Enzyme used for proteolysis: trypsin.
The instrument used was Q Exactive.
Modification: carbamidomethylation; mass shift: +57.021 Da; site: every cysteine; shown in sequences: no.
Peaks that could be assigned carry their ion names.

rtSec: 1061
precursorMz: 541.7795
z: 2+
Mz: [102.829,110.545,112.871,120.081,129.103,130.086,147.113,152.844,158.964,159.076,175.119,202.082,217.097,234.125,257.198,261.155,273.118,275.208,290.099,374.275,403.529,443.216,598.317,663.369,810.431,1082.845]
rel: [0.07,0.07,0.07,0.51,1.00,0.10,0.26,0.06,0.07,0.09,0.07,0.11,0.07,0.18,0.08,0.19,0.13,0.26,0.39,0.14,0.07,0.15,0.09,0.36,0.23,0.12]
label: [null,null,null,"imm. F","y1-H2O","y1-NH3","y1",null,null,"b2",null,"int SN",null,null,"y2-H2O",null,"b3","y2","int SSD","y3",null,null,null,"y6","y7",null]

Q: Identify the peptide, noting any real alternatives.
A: ASNFSSDVKK
Match probability: 99%

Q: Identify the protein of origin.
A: FecR domain-containing protein (FUT82_09700, A0A0B7GVK9, Treponema phagedenis), residues 253 to 262.

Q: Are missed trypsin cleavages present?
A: The peptide has 1, after K9.

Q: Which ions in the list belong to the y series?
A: y1, y2, y3, y6 and y7.